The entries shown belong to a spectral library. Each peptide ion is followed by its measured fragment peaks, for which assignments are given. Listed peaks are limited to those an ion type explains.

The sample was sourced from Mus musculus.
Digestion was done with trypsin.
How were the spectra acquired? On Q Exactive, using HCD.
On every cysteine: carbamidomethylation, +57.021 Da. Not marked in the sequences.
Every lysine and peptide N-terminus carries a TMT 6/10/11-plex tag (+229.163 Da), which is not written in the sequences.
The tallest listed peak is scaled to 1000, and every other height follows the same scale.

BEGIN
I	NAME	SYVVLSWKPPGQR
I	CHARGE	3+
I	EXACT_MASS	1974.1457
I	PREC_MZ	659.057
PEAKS
136.076 (140) <immonium Y> / 159.092 (124) <immonium W> / 175.119 (202) <y1> / 230.170 (1000) <intact tag> / 317.202 (132) <b1> / 452.270 (67) <a2> / 457.252 (59) <y4> / 480.266 (262) <b2>
537.278 (197) <y5-NH3> / 551.338 (89) <a3> / 554.304 (513) <y5> / 579.334 (300) <b3> / 592.841 (62) <y8++> / 678.403 (320) <b4> / 711.432 (199) <b8++> / 728.429 (56) <int(SWKP)>
791.487 (133) <b5> / 878.520 (83) <b6> / 1184.675 (108) <y8> / 1297.758 (81) <y9>
END
Estimated confidence: very high

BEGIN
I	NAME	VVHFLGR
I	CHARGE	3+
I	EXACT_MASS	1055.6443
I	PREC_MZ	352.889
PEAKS
110.072 (1000) <immonium H> / 112.087 (37) <immonium R-NH3> / 120.081 (435) <immonium F> / 158.093 (116) <y1-NH3> / 175.119 (173) <y1> / 215.114 (102) <y2-NH3> / 230.170 (235) <intact tag> / 232.141 (110) <y2>
233.165 (107) <int(FL-CO)> / 257.140 (17) <int(HF-CO)> / 261.160 (27) <int(FL)> / 283.187 (42) <b3++> / 285.135 (24) <int(HF)> / 301.244 (212) <a1> / 315.180 (33) <y5++> / 328.198 (43) <y3-NH3>
329.239 (552) <b1> / 345.224 (219) <y3> / 400.312 (105) <a2> / 428.307 (500) <b2> / 475.266 (18) <y4-NH3> / 492.293 (264) <y4> / 537.371 (34) <a3> / 565.366 (61) <b3>
629.352 (29) <y5>
END
Estimated confidence: very high

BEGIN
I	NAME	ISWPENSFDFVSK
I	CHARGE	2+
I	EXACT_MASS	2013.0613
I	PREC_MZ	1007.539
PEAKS
120.081 (121) <immonium F> / 227.103 (33) <int(PE)> / 230.170 (1000) <intact tag> / 315.259 (165) <a1> / 343.254 (176) <b1> / 376.275 (211) <y1> / 430.286 (308) <b2> / 463.307 (191) <y2>
562.377 (70) <y3> / 588.370 (121) <a3> / 598.355 (36) <b3-H2O> / 616.365 (140) <b3> / 690.273 (28) <int(PENSFD)> / 709.444 (110) <y4> / 824.471 (27) <y5> / 842.462 (27) <b5>
971.540 (26) <y6> / 1172.612 (26) <y8> / 1398.708 (79) <y10>
END
Estimated confidence: very high

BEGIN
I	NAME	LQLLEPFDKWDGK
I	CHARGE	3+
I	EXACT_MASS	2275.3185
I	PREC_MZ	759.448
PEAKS
214.155 (46) <int(QL-CO)> / 230.170 (1000) <intact tag> / 242.150 (79) <int(QL)> / 315.259 (152) <a1> / 343.254 (312) <b1> / 355.234 (48) <int(QLL)> / 376.275 (51) <y1> / 433.297 (636) <y2>
443.318 (68) <a2> / 471.313 (483) <b2> / 546.334 (311) <y5++> / 548.324 (145) <y3> / 556.402 (81) <a3> / 584.397 (314) <b3> / 659.371 (78) <int(DKW)> / 669.485 (47) <a4>
697.481 (232) <b4> / 725.908 (257) <y8++> / 734.403 (134) <y4> / 798.529 (67) <a5> / 826.523 (347) <b5> / 846.970 (48) <y10++> / 903.511 (47) <y11++> / 922.522 (115) <b11++>
959.032 (51) <y12-NH3++> / 1018.519 (92) <int(PFDKWD)> / 1185.671 (120) <b8> / 1450.812 (98) <y8>
END
Estimated confidence: very high